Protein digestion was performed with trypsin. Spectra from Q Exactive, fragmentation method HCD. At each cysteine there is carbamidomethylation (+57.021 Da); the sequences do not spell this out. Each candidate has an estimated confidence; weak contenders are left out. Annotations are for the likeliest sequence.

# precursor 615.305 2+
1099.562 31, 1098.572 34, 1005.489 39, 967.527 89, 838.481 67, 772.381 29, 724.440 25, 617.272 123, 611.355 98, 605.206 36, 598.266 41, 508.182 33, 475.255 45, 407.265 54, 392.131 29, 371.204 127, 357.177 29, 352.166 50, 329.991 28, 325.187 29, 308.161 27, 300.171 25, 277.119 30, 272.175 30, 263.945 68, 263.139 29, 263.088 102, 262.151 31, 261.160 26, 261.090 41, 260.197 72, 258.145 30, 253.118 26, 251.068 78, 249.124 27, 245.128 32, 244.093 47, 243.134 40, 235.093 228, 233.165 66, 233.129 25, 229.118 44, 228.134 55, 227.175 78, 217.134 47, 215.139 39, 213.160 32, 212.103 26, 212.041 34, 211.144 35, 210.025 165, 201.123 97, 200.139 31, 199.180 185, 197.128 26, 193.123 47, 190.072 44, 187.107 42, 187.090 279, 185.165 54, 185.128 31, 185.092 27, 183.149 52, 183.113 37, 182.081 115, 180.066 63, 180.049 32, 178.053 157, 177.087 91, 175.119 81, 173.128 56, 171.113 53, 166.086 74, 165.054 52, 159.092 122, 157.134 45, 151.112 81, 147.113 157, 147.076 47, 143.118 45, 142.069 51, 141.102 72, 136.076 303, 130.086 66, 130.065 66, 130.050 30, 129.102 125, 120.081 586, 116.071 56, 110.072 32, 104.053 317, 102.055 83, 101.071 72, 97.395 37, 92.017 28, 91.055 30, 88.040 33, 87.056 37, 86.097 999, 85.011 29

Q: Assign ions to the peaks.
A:
86.10: immonium L/I
87.06: immonium N
102.06: immonium E
104.05: immonium M
120.08: immonium F
129.10: y1-H2O
130.09: y1-NH3
147.11: y1
235.09: a2
260.20: y2
263.09: b2
352.17: internal GFF
357.18: internal ENI
392.13: b3
407.27: y3
611.36: y5
724.44: y6
838.48: y7
967.53: y8
1098.57: y9

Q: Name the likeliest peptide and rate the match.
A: MMENIGFFLK
Certainty: 0.99

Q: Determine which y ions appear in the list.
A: y1, y2, y3, y5, y6, y7, y8 and y9.

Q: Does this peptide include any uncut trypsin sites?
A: Missed cleavages: none.